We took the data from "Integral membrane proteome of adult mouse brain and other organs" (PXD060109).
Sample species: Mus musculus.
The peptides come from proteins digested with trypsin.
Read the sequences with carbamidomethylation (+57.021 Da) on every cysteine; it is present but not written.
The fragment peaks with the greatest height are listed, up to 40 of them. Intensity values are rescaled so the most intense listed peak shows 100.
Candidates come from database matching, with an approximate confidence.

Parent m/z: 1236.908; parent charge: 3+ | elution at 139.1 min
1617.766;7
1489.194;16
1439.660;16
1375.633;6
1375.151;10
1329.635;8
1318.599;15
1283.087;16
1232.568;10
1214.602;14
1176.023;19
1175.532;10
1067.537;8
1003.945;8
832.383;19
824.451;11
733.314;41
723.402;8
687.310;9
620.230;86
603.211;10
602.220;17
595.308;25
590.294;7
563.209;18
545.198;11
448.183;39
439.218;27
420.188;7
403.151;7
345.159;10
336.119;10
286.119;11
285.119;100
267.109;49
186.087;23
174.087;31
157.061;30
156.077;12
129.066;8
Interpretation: [Formyl]-AGQYDGLVELATICALCNDSSLDFNETKGVYEK
Confidence: tentative, 40%
Observed mass: 3707.702 Da
What each peak is:
m/z 439.22: y3 +YEK
m/z 595.31: y5 +GV
m/z 723.40: y6 +K
m/z 824.45: y7 +T
m/z 1067.54: y9 +NE
m/z 1214.60: y10 +F
m/z 1329.64: y11 +D
m/z 157.06: b2 +[Formyl]-AG
m/z 285.12: b3 +Q
m/z 448.18: b4 +Y
m/z 563.21: b5 +D
m/z 620.23: b6 +G
m/z 733.31: b7 +L
m/z 832.38: b8 +V
m/z 267.11: b3-H2O
m/z 545.20: b5-H2O
m/z 602.22: b6-H2O
m/z 129.07: a2
m/z 420.19: a4
m/z 186.09: internal-GQ
m/z 336.12: internal-YDG
m/z 345.16: internal-ICA